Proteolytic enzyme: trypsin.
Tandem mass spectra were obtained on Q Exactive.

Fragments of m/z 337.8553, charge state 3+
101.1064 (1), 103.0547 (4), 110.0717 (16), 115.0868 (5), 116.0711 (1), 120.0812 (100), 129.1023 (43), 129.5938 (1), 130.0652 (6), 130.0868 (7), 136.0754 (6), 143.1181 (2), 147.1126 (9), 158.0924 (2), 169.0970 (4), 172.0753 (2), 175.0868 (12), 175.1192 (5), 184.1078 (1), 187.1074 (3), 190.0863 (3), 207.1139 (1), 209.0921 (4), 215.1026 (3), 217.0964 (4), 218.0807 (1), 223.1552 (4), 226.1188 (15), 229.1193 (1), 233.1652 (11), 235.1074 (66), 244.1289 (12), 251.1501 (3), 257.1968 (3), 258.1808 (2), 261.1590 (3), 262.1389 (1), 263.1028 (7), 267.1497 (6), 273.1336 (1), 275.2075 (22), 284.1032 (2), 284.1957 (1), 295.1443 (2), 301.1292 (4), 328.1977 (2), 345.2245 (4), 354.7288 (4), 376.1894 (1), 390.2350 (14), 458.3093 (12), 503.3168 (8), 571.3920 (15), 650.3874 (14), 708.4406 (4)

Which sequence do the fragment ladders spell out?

The precursor, m/z 337.8553 with charge state 3+, has neutral mass 1010.544 Da.

The y series goes from the C-terminus, and its starting value is water plus a proton (19.018):
y1 147.1126: +128.0948 = K
y2 275.2075: +128.0949 = K
y3 390.2350: +115.0275 = D
y4 503.3168: +113.0818 = L/I
y5 650.3874: +147.0706 = F
Between the last y ion and the whole peptide (MH+): 361.16 = a gap (residues unknown)

Sequence with mass gaps: [gap 361.16]FLDKK. Mass does not tell L from I, so L stands for either.

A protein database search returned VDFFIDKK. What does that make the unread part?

361.16: VDF, 361.164 by calculation
Its calculated mass is 1010.544 Da, and the precursor gives 1010.544.

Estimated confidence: 99%
Fragment annotation: 101.1064 = immonium K, 120.0812 = immonium F, 129.1023 = y1-H2O, 129.5938 = y2-NH3++, 130.0868 = y1-NH3, 147.1126 = y1, 187.1074 = a2, 215.1026 = b2, 257.1968 = y2-H2O, 258.1808 = y2-NH3, 275.2075 = y2, 376.1894 = int FID, 390.2350 = y3, 503.3168 = y4, 650.3874 = y5